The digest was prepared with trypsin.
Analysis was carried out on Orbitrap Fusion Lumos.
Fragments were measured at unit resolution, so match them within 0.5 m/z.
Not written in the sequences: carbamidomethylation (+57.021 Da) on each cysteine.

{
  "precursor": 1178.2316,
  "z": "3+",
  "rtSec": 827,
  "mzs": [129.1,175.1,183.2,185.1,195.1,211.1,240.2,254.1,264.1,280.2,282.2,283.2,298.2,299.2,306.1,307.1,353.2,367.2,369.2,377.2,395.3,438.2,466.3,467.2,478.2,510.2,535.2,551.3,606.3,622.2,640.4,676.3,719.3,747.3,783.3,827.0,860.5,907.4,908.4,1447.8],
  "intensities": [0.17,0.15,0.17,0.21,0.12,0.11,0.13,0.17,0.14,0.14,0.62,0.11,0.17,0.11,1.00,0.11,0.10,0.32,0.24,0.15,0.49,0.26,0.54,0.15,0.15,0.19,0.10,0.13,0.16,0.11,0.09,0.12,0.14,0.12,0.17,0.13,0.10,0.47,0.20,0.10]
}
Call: SSPPSIAPLALDSADLSEEKGSVQMDSTLQGDMR
Match confidence: fairly confident
Formula: C146H242N40O57S2 | Monoisotopic mass: 3531.6709 Da | Explained intensity: 45% | Residues whose order the peaks leave open: S1-P4, S5-A7, P8-E19, K20-D26, S27-T28
Ions assigned: [(306.1, "y(2)"), (907.4, "y(8)"), (438.2, "b(5)-H2O"), (369.2, "b(4)"), (185.1, "b(4)²⁺"), (908.4, "y(8) M+1"), (254.1, "b(3)-H2O"), (606.3, "y(5)"), (175.1, "y(1)"), (478.2, "y(4)"), (719.3, "y(6)"), (827.0, "y(15)²⁺"), (551.3, "b(6)-H2O"), (211.1, "y(3)²⁺"), (622.2, "b(7)-H2O"), (640.4, "b(7)")]